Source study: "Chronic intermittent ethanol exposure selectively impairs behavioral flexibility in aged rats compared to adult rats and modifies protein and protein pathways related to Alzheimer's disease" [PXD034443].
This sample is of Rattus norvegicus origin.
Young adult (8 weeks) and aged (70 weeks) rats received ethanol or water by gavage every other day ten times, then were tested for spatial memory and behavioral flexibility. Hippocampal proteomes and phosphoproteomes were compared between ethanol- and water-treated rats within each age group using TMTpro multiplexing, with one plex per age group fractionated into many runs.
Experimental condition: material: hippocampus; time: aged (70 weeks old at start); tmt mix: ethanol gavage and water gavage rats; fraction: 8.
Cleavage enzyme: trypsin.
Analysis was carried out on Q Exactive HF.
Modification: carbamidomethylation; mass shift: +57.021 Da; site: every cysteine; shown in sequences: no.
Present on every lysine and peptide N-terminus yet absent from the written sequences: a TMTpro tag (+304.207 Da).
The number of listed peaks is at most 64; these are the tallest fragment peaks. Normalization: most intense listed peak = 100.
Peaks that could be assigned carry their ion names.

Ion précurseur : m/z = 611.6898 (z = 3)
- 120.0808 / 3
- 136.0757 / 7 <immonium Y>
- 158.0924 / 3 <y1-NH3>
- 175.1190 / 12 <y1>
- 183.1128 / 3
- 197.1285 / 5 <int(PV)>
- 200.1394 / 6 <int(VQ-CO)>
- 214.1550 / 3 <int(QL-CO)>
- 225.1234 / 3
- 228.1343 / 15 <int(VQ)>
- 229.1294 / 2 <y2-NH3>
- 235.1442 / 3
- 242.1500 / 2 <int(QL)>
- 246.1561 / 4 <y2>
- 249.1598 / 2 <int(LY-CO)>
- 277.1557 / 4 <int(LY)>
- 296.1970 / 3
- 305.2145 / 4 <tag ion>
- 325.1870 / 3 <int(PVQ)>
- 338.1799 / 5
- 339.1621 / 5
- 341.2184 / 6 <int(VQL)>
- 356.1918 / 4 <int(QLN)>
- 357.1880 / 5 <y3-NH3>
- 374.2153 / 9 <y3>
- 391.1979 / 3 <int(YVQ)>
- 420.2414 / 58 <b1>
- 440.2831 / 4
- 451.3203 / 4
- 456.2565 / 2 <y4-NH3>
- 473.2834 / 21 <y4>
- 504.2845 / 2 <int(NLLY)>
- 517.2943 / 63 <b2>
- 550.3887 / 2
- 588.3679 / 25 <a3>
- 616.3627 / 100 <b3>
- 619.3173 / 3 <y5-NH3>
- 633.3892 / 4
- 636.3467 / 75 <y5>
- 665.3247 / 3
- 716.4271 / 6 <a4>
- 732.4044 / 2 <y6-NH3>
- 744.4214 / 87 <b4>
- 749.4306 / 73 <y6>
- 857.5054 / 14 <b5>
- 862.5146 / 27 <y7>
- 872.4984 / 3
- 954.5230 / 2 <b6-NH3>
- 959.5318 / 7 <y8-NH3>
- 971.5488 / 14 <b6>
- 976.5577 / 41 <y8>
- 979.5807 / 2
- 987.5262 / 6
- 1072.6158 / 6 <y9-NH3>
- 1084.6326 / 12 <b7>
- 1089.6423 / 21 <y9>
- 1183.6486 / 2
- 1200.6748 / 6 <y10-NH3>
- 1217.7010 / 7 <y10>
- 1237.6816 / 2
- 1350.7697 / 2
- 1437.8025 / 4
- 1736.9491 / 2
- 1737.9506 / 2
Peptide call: DPVQLNLLYVQAR
Conf.: 99%
Lower-ranked matches: none in contention
Calculated monoisotopic mass: 1832.0481 Da | Bonds covered: 12 of 12 | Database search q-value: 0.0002 | Measured neutral mass: 1832.048 Da | Residues whose order the peaks leave open: none